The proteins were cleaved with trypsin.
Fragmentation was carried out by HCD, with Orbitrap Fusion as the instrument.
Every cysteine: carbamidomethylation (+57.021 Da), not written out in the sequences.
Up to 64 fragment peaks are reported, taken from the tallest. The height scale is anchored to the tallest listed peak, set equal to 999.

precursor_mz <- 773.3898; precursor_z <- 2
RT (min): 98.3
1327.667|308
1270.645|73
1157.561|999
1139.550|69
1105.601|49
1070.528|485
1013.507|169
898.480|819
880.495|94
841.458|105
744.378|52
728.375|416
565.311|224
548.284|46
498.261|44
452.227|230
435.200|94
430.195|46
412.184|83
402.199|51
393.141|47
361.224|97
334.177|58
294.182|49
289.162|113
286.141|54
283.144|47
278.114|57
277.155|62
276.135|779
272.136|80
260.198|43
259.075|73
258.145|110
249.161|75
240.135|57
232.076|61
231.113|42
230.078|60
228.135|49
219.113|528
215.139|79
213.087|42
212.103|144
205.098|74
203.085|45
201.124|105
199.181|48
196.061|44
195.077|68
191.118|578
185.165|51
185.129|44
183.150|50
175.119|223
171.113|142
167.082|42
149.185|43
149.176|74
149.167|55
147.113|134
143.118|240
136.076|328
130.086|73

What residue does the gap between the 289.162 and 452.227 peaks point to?
A difference of 163.065 is observed; it matches tyrosine (Y), residue mass 163.063.

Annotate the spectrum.
175.119: y1
289.162: y2
452.227: y3
565.311: y4
728.375: y5
841.458: y6
898.480: y7
1013.507: y8
1070.528: y9
1157.561: y10
1270.645: y11
1327.667: y12
219.113: b2
276.135: b3
272.136: y2-NH3
435.200: y3-NH3
548.284: y4-NH3
1139.550: y10-H2O
191.118: a2
143.118: internal GL-CO
171.113: internal GL
201.124: internal LS
205.098: internal FG
230.078: internal GDG
240.135: internal GLS-H2O
249.161: internal LY-CO
258.145: internal GLS
277.155: internal LY
278.114: internal YN
286.141: internal DGL
334.177: internal GLY
136.076: Imm-Y

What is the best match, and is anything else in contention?
AFGLSGDGLYLYNR
P(correct): 0.99

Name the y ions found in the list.
y1, y2, y3, y4, y5, y6, y7, y8, y9, y10, y11 and y12.

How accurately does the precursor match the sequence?
Taking 773.3884 as the calculated m/z, the error equals +1.7 ppm.

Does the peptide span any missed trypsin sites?
It has none.